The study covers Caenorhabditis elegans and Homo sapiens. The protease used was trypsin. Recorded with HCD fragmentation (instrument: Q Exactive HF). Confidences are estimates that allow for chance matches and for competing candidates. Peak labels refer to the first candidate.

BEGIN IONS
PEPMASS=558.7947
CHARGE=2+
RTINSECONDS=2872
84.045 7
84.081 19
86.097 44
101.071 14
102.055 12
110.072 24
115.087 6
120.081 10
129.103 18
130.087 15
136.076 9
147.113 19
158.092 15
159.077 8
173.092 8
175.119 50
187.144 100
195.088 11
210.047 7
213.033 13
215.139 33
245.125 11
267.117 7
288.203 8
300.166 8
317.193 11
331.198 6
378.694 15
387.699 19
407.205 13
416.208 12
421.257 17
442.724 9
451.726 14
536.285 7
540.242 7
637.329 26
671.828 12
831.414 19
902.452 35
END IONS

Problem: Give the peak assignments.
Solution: 175.119 -> y1 +R, 421.257 -> y3 +FV, 536.285 -> y4 +D, 637.329 -> y5 +T, 387.699 -> y6++ +H, 831.414 -> y7 +G, 416.208 -> y7++, 902.452 -> y8 +A, 451.726 -> y8++, 215.139 -> b2 +TL, 158.092 -> y1-NH3, 378.694 -> y6-H2O++, 407.205 -> y7-H2O++, 442.724 -> y8-H2O++, 187.144 -> a2, 195.088 -> int(GH), 86.097 -> imm L/I, 110.072 -> imm H, 120.081 -> imm F

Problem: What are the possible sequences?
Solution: {"TLAGHTDFVR": 0.99}